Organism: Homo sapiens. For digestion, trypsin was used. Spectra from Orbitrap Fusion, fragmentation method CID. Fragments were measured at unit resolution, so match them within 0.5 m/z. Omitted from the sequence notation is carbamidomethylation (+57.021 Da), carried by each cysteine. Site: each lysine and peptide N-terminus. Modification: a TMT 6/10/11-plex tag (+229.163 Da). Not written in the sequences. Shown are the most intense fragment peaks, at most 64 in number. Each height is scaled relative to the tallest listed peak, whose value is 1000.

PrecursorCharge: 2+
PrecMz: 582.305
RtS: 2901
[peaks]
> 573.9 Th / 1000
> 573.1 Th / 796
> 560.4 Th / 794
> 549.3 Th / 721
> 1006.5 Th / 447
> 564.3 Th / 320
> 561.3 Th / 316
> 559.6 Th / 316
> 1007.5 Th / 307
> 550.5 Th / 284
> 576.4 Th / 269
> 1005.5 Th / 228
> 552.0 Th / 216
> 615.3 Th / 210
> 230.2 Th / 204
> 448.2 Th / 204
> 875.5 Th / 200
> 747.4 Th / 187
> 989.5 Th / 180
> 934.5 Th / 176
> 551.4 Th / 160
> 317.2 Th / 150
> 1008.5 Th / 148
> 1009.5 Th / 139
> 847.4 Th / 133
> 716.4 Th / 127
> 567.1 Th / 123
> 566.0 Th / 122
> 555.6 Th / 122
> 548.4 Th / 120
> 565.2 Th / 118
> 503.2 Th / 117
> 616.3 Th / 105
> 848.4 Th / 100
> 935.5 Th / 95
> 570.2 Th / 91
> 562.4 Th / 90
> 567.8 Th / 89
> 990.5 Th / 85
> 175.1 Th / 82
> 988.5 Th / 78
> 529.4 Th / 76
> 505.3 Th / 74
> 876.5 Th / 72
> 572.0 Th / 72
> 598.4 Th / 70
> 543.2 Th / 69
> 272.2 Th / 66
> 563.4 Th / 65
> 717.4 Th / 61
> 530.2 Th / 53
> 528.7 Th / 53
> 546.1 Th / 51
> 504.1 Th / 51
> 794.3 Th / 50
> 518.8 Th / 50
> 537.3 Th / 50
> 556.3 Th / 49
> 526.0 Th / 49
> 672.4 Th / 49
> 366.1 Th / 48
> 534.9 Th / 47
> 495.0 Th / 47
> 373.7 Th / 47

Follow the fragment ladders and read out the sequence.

Neutral mass 1162.595 Da (precursor m/z 582.305, 2+).

y series read C-terminus first; origin at water plus a proton (19.018):
y1 175.1: +156.1 = R
y? 615.3: +440.2 = a gap, not read here
y? 716.4: +101.1 = T
y? 847.4: +131.0 = M
Mass difference, last y ion to MH+: 316.2 = S with the terminal +229.16

Beginning at a proton (1.007), read the b ions from the N-terminus:
b1 317.2: +316.2 = S with the terminal +229.16
b2 448.2: +131.0 = M
b3 549.3: +101.1 = T
b5 747.4: +198.1 = a gap, perhaps P + T, or V + V
b6 875.5: +128.1 = Q
b7 989.5: +114.0 = N
MH+ - H2O - last b ion: 156.1 = R

What the steps support is SMT[198.1]QNR; they leave the rest open.

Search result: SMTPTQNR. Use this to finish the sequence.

198.1: PT, 198.100 by calculation
The peptide's calculated mass is 1162.597 Da.

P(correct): 0.98
Peak identities:
p-H2O 2+: 573.1
b3: 549.3
b3 iso1: 550.5
y5: 615.3
b2: 448.2
b6: 875.5
b5: 747.4
b7: 989.5
b1: 317.2
y7: 847.4
y6: 716.4
y5 iso1: 616.3
b7 iso1: 990.5
y1: 175.1
b6 iso1: 876.5
y2-NH3: 272.2
y6 iso1: 717.4